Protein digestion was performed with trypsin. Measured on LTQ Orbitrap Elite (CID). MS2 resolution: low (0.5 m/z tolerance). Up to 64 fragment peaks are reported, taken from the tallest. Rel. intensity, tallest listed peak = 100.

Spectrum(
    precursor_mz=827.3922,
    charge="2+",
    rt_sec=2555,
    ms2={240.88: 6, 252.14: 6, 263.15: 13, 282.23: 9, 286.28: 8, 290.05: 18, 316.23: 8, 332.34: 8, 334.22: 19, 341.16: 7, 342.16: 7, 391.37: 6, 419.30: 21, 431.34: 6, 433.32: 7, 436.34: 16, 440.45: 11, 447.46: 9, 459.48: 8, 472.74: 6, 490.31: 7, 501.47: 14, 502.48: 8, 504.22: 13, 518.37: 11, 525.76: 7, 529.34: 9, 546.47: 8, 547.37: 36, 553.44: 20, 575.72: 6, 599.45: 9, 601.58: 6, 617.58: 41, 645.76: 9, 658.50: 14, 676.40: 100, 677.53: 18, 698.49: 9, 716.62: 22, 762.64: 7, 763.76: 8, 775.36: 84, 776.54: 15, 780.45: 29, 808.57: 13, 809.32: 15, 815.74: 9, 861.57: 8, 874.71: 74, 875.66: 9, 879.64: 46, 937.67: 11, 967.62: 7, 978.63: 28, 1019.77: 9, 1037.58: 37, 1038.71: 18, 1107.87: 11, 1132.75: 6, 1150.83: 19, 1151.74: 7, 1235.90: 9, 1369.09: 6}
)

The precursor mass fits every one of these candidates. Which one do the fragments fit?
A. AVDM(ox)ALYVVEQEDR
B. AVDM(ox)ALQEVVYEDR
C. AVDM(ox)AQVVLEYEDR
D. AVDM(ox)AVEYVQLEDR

Best fit: A

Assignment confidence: confident, 99%
Marked peaks: b3 = 286.28, y2 = 290.05, y3 = 419.30, b4 = 433.32, b5 = 504.22, y4-H2O = 529.34, y4 = 547.37, b6-H2O = 599.45, b6 = 617.58, y5-H2O = 658.50, y5 = 676.40, y5 13C = 677.53, b7-H2O = 762.64, y6 = 775.36, y6 13C = 776.54, b7 = 780.45, b8-H2O = 861.57, y7 = 874.71, y7 13C = 875.66, b8 = 879.64, b9 = 978.63, y8 = 1037.58, y8 13C = 1038.71, b10 = 1107.87, y9-H2O = 1132.75, y9 = 1150.83, y9 13C = 1151.74, b11 = 1235.90